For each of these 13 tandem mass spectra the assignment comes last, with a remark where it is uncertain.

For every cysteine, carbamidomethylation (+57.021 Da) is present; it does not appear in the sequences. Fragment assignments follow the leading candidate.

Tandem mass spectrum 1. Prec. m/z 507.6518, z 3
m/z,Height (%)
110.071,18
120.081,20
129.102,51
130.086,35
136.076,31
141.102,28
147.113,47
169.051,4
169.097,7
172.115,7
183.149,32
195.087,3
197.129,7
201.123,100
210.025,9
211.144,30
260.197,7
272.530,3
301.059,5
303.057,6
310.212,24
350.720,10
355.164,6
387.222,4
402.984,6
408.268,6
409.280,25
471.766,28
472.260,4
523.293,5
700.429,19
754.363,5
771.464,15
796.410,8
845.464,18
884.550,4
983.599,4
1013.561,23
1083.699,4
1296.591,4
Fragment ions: 147.11 = y1+ +K | 260.20 = y2+ +L | 700.43 = y6+ | 350.72 = y6++ | 771.46 = y7+ +A | 884.55 = y8+ +L | 129.10 = y1-H2O+ | 130.09 = y1-NH3+ | 201.12 = a2+ | 310.21 = internal PIV | 409.28 = internal PIVV
Best hit: DIPIVVLAPSQKLK
Posterior probability: 90%
Also possible: n/a
Chemical formula: C71H125N17O19
Matched intensity: 50%
Bond coverage: 5 of 13
Protein match: DNA-directed RNA polymerase subunit Rpo3 (rpoD, A0A060HFP5)
Location: 129-142
Precursor neutral mass: 1519.934 Da

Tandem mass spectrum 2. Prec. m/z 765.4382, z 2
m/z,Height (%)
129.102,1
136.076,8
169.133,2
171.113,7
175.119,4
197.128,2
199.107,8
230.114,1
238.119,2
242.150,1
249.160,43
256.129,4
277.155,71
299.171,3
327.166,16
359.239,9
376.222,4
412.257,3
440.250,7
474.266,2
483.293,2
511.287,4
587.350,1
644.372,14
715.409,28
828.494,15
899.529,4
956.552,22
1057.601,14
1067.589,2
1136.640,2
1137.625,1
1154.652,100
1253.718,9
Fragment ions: 175.12 = y1+ +R | 359.24 = y3+ +AI | 474.27 = y4+ +D | 587.35 = y5+ +I | 644.37 = y6+ +G | 715.41 = y7+ +A | 828.49 = y8+ +I | 899.53 = y9+ +A | 956.55 = y10+ +G | 1057.60 = y11+ +T | 1154.65 = y12+ +P | 1253.72 = y13+ +V | 277.16 = b2+ +LY | 376.22 = b3+ +V | 1136.64 = y12-H2O+ | 1137.63 = y12-NH3+ | 249.16 = a2+ | 169.13 = internal VP-CO | 171.11 = internal GI | 197.13 = internal VP | 199.11 = internal PT | 230.11 = internal TGA | 238.12 = internal PTG-H2O | 242.15 = internal GAI | 256.13 = internal PTG | 327.17 = internal PTGA | 440.25 = internal PTGAI | 511.29 = internal PTGAIA | 136.08 = immonium Y
Best hit: LYVPTGAIAGIDAIR
Posterior probability: 99%
Also possible: n/a
Chemical formula: C70H116N18O20
Matched intensity: 97%
Bond coverage: 12 of 14
Protein match: L-aspartate dehydrogenase (nadX, A0A060HLV1)
Location: 126-140
Precursor neutral mass: 1528.862 Da

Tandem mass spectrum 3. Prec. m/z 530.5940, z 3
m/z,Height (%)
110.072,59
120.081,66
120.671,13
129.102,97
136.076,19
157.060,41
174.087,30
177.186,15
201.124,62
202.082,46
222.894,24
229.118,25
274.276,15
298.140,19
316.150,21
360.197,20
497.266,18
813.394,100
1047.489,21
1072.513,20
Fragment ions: 360.20 = y4+ | 813.39 = y9+ | 1047.49 = y11+ +SF | 202.08 = b2+ +NS | 298.14 = b3-NH3+ | 174.09 = a2+ | 201.12 = internal SL | 229.12 = internal LD | 316.15 = internal SLD | 110.07 = immonium H | 120.08 = immonium F
Best hit: NSLDLSFGSTAHGAGR
Posterior probability: 90%
Also possible: n/a
Chemical formula: C66H104N22O24
Matched intensity: 64%
Bond coverage: 4 of 15
Protein match: tRNA-splicing ligase RtcB (rtcB, A0A060HJR9)
Location: 402-417
Precursor neutral mass: 1588.760 Da

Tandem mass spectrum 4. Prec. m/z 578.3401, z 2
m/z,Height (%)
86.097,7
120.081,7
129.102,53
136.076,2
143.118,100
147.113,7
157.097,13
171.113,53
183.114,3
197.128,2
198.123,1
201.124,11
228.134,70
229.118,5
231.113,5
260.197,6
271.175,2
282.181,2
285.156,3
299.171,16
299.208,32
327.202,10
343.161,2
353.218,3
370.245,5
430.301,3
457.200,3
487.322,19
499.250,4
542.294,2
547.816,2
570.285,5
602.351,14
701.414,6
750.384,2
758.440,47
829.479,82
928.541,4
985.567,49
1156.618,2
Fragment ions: 147.11 = y1+ +K | 260.20 = y2+ +L | 430.30 = y4+ +GI | 487.32 = y5+ +G | 602.35 = y6+ +D | 701.41 = y7+ +V | 758.44 = y8+ +G | 829.48 = y9+ +A | 928.54 = y10+ +V | 985.57 = y11+ +G | 171.11 = b2+ +AV | 228.13 = b3+ +G | 327.20 = b4+ +V | 129.10 = y1-H2O+ | 143.12 = a2+ | 299.21 = a4+ | 157.10 = internal VG | 285.16 = internal GVAG | 343.16 = internal AGVD | 86.10 = immonium L/I
Best hit: AVGVAGVDGGILK
Posterior probability: 99%
Also possible: n/a
Chemical formula: C51H90N14O16
Matched intensity: 87%
Bond coverage: 10 of 12
Protein match: Putative [LysW]-aminoadipate/[LysW]-glutamate kinase (argB, A0A060HQX8)
Location: 97-109
Precursor neutral mass: 1154.666 Da

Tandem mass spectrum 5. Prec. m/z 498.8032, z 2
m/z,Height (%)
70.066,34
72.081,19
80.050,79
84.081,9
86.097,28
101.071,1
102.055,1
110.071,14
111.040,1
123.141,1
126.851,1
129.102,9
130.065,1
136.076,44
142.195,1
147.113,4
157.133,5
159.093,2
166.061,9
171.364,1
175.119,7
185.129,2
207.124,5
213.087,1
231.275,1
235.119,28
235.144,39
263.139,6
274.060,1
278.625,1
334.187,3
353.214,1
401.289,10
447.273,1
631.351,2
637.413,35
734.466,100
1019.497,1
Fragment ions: 175.12 = y1+ +R | 401.29 = y3+ +IL | 637.41 = y5+ +HV | 734.47 = y6+ +P | 263.14 = b2+ +VY | 235.14 = a2+ | 207.12 = internal PH-CO | 235.12 = internal PH | 334.19 = internal PHV | 447.27 = internal PHVI | 70.07 = immonium P | 72.08 = immonium V | 86.10 = immonium L/I | 110.07 = immonium H | 136.08 = immonium Y
Best hit: VYPHVILR
Posterior probability: 95%
Also possible: n/a
Chemical formula: C48H77N13O10
Matched intensity: 73%
Bond coverage: 4 of 7
Protein match: 50S ribosomal protein L10e (rpl10e, A0A060HGS7)
Location: 84-91
Precursor neutral mass: 995.592 Da

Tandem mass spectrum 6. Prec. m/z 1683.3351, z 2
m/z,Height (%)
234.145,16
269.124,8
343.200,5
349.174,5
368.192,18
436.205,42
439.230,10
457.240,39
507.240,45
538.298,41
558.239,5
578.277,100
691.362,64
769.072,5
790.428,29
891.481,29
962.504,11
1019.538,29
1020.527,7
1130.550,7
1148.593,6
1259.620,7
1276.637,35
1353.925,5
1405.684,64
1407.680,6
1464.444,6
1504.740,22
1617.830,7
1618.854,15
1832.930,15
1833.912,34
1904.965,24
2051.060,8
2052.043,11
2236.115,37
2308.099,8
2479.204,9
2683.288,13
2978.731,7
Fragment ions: 234.15 = y2+ +SK | 349.17 = y3+ +D | 436.21 = y4+ +S | 507.24 = y5+ +A | 578.28 = y6+ +A | 691.36 = y7+ +I | 790.43 = y8+ +V | 891.48 = y9+ +T | 962.50 = y10+ +A | 1019.54 = y11+ +G | 1276.64 = y13+ +EQ | 1405.68 = y14+ +E | 1504.74 = y15+ +V | 1617.83 = y16+ +L | 1832.93 = y18+ +SQ | 2051.06 = y20+ +FA | 2236.12 = y22+ +GQ | 457.24 = b5+ | 1130.55 = b12+ | 1259.62 = y13-NH3+ | 269.12 = b3-H2O+ | 368.19 = b4-H2O+ | 439.23 = b5-H2O+ | 538.30 = b6-H2O+ | 343.20 = internal ATVA
Best hit: NATVAVQGFGNAGQFASQLVEEQGATVIAASDSK
Posterior probability: 99%
Also possible: n/a
Chemical formula: C144H229N41O52
Matched intensity: 81%
Bond coverage: 18 of 33
Protein match: Glutamate dehydrogenase (gdhA, A0A060HPJ2)
Location: 212-245
Precursor neutral mass: 3364.656 Da

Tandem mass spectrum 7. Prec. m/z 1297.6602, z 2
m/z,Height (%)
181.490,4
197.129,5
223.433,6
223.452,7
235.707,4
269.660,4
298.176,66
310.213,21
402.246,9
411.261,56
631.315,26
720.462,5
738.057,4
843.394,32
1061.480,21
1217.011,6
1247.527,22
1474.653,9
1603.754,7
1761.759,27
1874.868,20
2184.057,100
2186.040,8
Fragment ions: 402.25 = y3+ +NIR | 631.32 = y5+ +ND | 843.39 = y7+ +PD | 1061.48 = y9+ +SM | 1247.53 = y11+ +AD | 1474.65 = y13+ +NL | 1761.76 = y16+ +SAE | 1874.87 = y17+ +L | 2184.06 = y20+ +PIV | 298.18 = b3+ +TPV | 411.26 = b4+ +L | 720.46 = b7+ +PIV | 197.13 = internal PV | 310.21 = internal PVL
Best hit: TPVLPIVLSAENLADSMPDNDNIR
Posterior probability: 90%
Also possible: n/a
Chemical formula: C111H184N30O39S
Matched intensity: 90%
Bond coverage: 10 of 23
Protein match: histidine kinase (NVIE_001040, A0A060HFY7)
Location: 384-407
Precursor neutral mass: 2593.306 Da

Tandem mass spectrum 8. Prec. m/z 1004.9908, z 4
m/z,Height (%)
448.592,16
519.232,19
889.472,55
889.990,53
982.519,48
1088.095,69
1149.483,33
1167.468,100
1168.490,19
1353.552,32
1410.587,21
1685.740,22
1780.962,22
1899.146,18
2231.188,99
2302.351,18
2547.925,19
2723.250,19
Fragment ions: 889.47 = y16++ | 982.52 = y17++ +W | 2231.19 = y20+ +GPL | 1167.47 = b9+ | 1353.55 = b10+ +W | 1410.59 = b11+ +G | 519.23 = internal WGFQ
Best hit: EYDCNDRTIWGFQTGPLWGGFAQYTRLPEVNVVK
Posterior probability: 60%
Also possible: other - 40%
Precursor neutral mass: 4015.934 Da

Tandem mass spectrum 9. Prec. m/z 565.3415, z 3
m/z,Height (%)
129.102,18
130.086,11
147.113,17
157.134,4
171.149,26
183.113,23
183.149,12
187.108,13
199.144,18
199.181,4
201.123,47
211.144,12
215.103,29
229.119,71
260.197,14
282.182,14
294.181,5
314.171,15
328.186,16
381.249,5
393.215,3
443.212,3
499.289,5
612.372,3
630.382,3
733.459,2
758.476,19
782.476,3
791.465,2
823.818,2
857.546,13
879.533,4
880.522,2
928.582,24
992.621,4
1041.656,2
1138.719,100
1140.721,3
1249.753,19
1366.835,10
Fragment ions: 147.11 = y1+ +K | 260.20 = y2+ +I | 630.38 = y5+ +EQI | 758.48 = y6+ +K | 857.55 = y7+ +V | 928.58 = y8+ +A | 1138.72 = y10+ +PL | 1366.84 = y12+ +VE | 733.46 = y13++ +V | 229.12 = b2+ +LD | 328.19 = b3+ +V | 129.10 = y1-H2O+ | 130.09 = y1-NH3+ | 612.37 = y5-H2O+ | 1249.75 = y11-H2O+ | 201.12 = a2+ | 171.15 = internal VV-CO | 183.15 = internal PL-CO | 187.11 = internal DV-CO | 199.14 = internal VV | 211.14 = internal PL | 215.10 = internal DV | 282.18 = internal PLA | 314.17 = internal DVV | 381.25 = internal PLAV | 443.21 = internal DVVE | 499.29 = internal KEQI
Best hit: LDVVEPLAVKEQIIK
Posterior probability: 99%
Also possible: n/a
Chemical formula: C78H136N18O23
Matched intensity: 90%
Bond coverage: 9 of 14
Protein match: Archaeal thermosome (thsA, A0A060HVX6)
Location: 496-510
Precursor neutral mass: 1693.003 Da

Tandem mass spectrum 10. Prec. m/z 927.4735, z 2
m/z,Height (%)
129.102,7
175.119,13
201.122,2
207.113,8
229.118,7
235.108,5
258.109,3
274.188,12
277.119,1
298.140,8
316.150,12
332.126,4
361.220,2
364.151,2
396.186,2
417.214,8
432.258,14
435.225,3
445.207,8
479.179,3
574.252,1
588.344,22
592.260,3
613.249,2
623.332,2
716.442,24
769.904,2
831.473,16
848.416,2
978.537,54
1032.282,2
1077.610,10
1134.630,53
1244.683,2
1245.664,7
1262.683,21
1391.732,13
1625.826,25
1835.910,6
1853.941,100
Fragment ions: 175.12 = y1+ +R | 274.19 = y2+ +V | 361.22 = y3+ +S | 432.26 = y4+ +A | 588.34 = y6+ +GV | 716.44 = y7+ +K | 831.47 = y8+ +D | 978.54 = y9+ +F | 1077.61 = y10+ +V | 1134.63 = y11+ +G | 1262.68 = y12+ +Q | 1391.73 = y13+ +E | 769.90 = y14++ +F | 1625.83 = y15+ +S | 229.12 = b2+ +LD | 316.15 = b3+ +S | 592.26 = b5+ +FE | 1244.68 = y12-H2O+ | 1245.66 = y12-NH3+ | 623.33 = y12-NH3++ | 298.14 = b3-H2O+ | 445.21 = b4-H2O+ | 574.25 = b5-H2O+ | 201.12 = a2+ | 1853.94 = parent+ | 207.11 = internal SF-CO | 235.11 = internal SF | 258.11 = internal EQ | 277.12 = internal FE | 364.15 = internal SFE | 479.18 = internal DSFE
Best hit: LDSFEQGVFDKGVASVR
Posterior probability: 99%
Also possible: n/a
Chemical formula: C82H128N22O27
Matched intensity: 93%
Bond coverage: 14 of 16
Protein match: Malate dehydrogenase (mdh, A0A060HG74)
Location: 280-296
Precursor neutral mass: 1852.932 Da

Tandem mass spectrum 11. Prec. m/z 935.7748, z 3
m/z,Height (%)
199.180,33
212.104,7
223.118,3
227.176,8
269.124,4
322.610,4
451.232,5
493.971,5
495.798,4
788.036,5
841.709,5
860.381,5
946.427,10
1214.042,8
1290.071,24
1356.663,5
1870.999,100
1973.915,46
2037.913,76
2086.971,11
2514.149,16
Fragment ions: 946.43 = y8+ | 2037.91 = y18+ | 1290.07 = y23++ | 860.38 = y23+++ | 227.18 = b2+ +II | 1973.92 = y18-CH4SO+ | 199.18 = a2+ | 269.12 = internal GPN
Best hit: IIGPNCIGM[+15.9949]FNGANRLDCAFQGHAR
Posterior probability: 60%
Also possible: other - 40%
Precursor neutral mass: 2804.303 Da

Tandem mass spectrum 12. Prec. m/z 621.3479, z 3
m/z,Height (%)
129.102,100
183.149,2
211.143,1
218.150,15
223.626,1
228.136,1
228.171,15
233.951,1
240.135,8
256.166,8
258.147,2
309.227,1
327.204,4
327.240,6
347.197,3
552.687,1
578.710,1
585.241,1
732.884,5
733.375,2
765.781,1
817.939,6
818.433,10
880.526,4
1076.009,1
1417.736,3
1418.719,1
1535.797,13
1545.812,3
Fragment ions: 218.15 = y2+ +KA | 347.20 = y3+ +E | 880.53 = y8+ | 732.88 = y13++ | 1535.80 = y14+ +A | 817.94 = y15++ +V | 228.17 = b2+ +VK | 327.24 = b3+ +V | 211.14 = b2-NH3+ | 309.23 = b3-H2O+ | 228.14 = internal VAG
Best hit: VKVAGFDQHHGLLLEKA
Posterior probability: 90%
Also possible: n/a
Chemical formula: C85H136N24O23
Matched intensity: 32%
Bond coverage: 6 of 16
Protein match: Putative nucleic-acid-binding protein (NVIE_020320, A0A060HI82)
Location: 113-129
Precursor neutral mass: 1861.022 Da

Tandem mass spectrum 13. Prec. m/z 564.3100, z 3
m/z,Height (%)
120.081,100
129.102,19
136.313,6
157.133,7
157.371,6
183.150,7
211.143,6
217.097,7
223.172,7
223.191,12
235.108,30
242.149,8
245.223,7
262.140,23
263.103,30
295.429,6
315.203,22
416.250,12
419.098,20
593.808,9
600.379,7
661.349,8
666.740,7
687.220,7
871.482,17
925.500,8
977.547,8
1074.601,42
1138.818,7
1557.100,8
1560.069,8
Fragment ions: 262.14 = y2+ +DK | 977.55 = y8+ | 1074.60 = y9+ +P | 263.10 = b2+ +FD | 129.10 = y1-H2O+ | 235.11 = a2+ | 242.15 = internal LQ | 120.08 = immonium F
Best hit: FDLLQPVVVRFDDK
Posterior probability: 90%
Also possible: n/a
Chemical formula: C79H123N19O22
Matched intensity: 55%
Bond coverage: 4 of 13
Protein match: ParB-like N-terminal domain-containing protein (NVIE_014900, A0A060HQA9)
Location: 40-53
Precursor neutral mass: 1689.908 Da

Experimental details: The sample analysed here came from Nitrososphaera viennensis EN76. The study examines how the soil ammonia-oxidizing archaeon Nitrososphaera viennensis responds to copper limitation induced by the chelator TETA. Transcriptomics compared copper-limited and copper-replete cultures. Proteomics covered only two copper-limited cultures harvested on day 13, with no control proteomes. Protease used: trypsin. Data were collected on Q Exactive Plus. Where isotope peaks gave a fragment's charge, it was converted to its singly charged m/z.